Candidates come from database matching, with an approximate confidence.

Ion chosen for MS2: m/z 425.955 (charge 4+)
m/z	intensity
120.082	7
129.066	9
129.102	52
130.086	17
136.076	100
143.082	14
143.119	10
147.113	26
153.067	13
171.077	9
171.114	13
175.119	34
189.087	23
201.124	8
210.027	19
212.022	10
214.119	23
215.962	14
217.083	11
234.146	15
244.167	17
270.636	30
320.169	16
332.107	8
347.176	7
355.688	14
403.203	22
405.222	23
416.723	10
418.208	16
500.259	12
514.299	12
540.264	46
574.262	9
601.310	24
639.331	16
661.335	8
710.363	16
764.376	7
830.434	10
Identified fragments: 136.076 is Imm-Y, 129.102 is y1-H2O, 147.113 is y1, 130.086 is y1-NH3, 234.146 is y2, 661.335 is y12^2
Best hit: YSETSEADKDVNKSK
Reliability: uncertain
Not ruled out: nothing close
Measured neutral mass: 1699.791 Da

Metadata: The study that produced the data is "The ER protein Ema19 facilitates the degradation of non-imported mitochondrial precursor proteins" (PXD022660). Species listed for the study: Chlamydomonas reinhardtii and Saccharomyces cerevisiae. Sample details: material: cell lysate; medium: full medium with 2% glucose; extract: GFP-Trap co-immunoprecipitation, on-bead tryptic digest. Digestion: trypsin. MS instrument: Q Exactive HF. Multiply charged fragments may be listed at their singly charged m/z, since the data were charge-deconvoluted.